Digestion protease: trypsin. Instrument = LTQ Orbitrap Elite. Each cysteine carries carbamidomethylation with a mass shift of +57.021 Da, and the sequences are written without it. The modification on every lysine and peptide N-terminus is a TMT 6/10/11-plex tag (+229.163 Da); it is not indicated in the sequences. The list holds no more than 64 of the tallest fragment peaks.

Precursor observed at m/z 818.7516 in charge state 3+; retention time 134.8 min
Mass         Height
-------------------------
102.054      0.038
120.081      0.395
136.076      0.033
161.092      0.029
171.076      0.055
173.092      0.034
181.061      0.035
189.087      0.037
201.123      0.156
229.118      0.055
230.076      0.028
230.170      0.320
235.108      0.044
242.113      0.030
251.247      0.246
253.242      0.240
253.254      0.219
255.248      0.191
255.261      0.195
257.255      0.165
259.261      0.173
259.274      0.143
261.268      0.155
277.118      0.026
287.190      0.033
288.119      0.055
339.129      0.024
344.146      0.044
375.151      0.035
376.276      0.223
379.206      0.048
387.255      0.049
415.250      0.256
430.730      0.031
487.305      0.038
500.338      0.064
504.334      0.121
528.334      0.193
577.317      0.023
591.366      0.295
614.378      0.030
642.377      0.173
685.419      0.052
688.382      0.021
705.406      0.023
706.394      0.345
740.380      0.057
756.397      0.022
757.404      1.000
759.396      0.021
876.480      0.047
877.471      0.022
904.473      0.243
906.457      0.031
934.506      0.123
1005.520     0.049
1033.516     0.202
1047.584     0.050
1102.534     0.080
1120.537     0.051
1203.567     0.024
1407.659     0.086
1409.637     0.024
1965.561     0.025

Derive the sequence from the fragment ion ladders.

The precursor's neutral mass is 2453.233 Da, given m/z 818.7516 and charge 3+.

With water plus a proton (19.018) as the starting point, the y ladder from the C-terminus reads:
y1 376.276: +357.258 = K(+229.16)
y2 504.334: +128.058 = Q
y3 591.366: +87.032 = S
y4 706.394: +115.028 = a gap consistent with D
y6 934.506: +228.112 = a gap consistent with D + L/I, or E + V, or M + P
y7 1047.584: +113.078 = L/I
From the final y ion to the whole peptide (MH+): 1406.66 = an unread stretch

b series, read from the N-terminus, beginning at a proton (1.007):
b1 287.190: +286.183 = G with the terminal +229.16
b2 415.250: +128.060 = Q
b3 528.334: +113.084 = L/I
b4 642.377: +114.043 = N
b5 757.404: +115.027 = D
b6 904.473: +147.069 = F
b7 1033.516: +129.043 = E
b8 1120.537: +87.021 = S
b? 1407.659: +287.122 = a gap consistent with M + R, or T + W

So far the sequence reads GQLNDFES<gap 287.122>L<gap 228.112><gap 115.028>SQK, with masses in place of the unread parts. Leu and Ile weigh the same, so both are written L.

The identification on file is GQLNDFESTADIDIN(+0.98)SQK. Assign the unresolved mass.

287.122 Da is TAD, whose residues add up to 287.112.
228.112 Da is DI, whose residues add up to 228.111.
115.028 Da is N(+0.98), whose residues add up to 115.027.
Whole peptide: calculated 2453.233 Da, measured 2453.233.

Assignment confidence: confident
Peak assignments:
- 102.054: imm(E)
- 120.081: imm(F)
- 161.092: int. ST-CO
- 171.076: int. ST-H2O
- 173.092: int. TA
- 189.087: int. ST
- 201.123: int. DI-CO
- 229.118: int. DI
- 230.076: int. ND
- 230.170: intact tag
- 277.118: int. FE
- 287.190: b1
- 288.119: int. TAD
- 344.146: int. DID
- 375.151: int. STAD
- 376.276: y1
- 387.255: a2
- 415.250: b2
- 487.305: y2-NH3
- 500.338: a3
- 504.334: y2
- 528.334: b3
- 591.366: y3
- 614.378: a4
- 642.377: b4
- 688.382: y4-H2O
- 706.394: y4
- 740.380: b5-NH3
- 757.404: b5
- 876.480: a6
- 904.473: b6
- 934.506: y6
- 1005.520: a7
- 1033.516: b7
- 1047.584: y7
- 1102.534: b8-H2O
- 1120.537: b8
- 1407.659: b11